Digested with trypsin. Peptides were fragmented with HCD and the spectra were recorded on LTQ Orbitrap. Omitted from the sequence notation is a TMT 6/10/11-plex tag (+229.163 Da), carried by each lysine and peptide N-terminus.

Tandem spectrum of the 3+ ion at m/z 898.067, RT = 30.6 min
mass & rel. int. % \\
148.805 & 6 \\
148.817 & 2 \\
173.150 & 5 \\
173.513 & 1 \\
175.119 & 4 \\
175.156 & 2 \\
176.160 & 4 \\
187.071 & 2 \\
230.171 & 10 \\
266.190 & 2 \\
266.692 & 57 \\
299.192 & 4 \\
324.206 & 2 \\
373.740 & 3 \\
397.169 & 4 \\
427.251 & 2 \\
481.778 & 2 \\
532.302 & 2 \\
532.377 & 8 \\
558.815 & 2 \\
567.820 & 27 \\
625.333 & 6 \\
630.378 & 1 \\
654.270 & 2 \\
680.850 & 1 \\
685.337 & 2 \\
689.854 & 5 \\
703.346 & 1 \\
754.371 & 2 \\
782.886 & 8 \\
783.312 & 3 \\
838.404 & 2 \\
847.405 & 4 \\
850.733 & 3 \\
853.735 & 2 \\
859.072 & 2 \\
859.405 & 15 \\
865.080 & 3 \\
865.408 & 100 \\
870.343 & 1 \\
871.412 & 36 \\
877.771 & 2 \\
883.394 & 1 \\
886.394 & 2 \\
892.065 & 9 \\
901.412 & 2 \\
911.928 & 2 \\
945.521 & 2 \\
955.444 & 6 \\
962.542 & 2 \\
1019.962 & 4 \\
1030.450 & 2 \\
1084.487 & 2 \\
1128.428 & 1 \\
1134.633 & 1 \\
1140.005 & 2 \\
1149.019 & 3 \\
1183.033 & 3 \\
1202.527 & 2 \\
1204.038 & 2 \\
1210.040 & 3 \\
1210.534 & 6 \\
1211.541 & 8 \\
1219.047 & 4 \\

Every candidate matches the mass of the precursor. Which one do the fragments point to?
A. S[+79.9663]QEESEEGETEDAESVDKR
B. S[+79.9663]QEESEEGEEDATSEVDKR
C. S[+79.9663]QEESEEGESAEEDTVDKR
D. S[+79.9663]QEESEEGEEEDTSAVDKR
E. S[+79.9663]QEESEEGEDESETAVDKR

It's B: S[+79.9663]QEESEEGEEDATSEVDKR.

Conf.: 0.99
Ion assignments: 175.12 (y1), 532.38 (y2), 266.69 (y2++), 324.21 (y3++), 373.74 (y4++), 962.54 (y6), 481.78 (y6++), 532.30 (y7++), 1134.63 (y8), 567.82 (y8++), 625.33 (y9++), 689.85 (y10++), 754.37 (y11++), 782.89 (y12++), 847.41 (y13++), 911.93 (y14++), 955.44 (y15++), 1019.96 (y16++), 1084.49 (y17++), 397.17 (b1), 654.27 (b3), 783.31 (b4), 870.34 (b5), 1128.43 (b7), 630.38 (y3-NH3), 945.52 (y6-NH3), 558.82 (y8-H2O++), 680.85 (y10-H2O++), 838.40 (y13-H2O++), 1140.01 (y18-NH3++), 427.25 (b2-H3PO4), 685.34 (b4-H3PO4), 901.41 (b6-H3PO4), 1030.45 (b7-H3PO4), 865.41 (precursor-H3PO4+++), 892.07 (precursor-H2O+++), 187.07 (int. EG), 230.17 (tag ion)